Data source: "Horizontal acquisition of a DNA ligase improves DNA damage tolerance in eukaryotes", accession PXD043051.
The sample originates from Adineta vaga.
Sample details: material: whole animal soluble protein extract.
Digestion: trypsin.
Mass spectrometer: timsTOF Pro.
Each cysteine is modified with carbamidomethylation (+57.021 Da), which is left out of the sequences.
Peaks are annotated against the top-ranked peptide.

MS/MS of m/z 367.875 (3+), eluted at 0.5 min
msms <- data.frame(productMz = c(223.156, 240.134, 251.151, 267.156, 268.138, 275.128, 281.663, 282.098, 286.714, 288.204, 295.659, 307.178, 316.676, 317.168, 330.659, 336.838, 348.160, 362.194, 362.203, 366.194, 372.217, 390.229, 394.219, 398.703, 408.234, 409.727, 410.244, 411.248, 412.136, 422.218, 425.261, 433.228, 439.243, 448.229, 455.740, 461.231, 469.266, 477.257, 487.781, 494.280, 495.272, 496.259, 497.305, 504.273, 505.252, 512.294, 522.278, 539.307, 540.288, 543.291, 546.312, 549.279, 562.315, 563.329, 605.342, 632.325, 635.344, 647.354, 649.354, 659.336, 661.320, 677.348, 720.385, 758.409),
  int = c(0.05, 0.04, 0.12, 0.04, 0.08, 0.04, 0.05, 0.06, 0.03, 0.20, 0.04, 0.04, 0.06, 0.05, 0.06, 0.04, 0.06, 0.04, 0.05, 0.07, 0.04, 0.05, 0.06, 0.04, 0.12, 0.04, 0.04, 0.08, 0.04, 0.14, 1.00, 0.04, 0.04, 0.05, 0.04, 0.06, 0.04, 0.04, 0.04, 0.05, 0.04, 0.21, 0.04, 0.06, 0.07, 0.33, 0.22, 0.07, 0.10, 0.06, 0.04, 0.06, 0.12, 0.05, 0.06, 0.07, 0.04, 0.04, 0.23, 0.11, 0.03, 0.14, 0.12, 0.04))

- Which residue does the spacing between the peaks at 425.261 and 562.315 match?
  Observed 137.054, residue mass 137.059, matched to histidine (H).

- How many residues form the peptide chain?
  It has 9 residues.

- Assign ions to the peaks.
  288.204,y2 +LR
425.261,y3 +H
562.315,y4 +H
281.663,y4(2+)
720.385,y6 +GT
439.243,b4
540.288,b5 +T
677.348,b6 +H
408.234,y3-17
267.156,b2-18
268.138,b2-17
422.218,b4-17
522.278,b5-18
659.336,b6-18
330.659,b6-17(2+)
398.703,b7-18(2+)
455.740,b8-17(2+)
411.248,a4
512.294,a5
649.354,a6
362.194,parent-17(3+)
223.156,internal HL-28
251.151,internal HL

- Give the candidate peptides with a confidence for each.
  #1 QRPGTHHLR: 0.98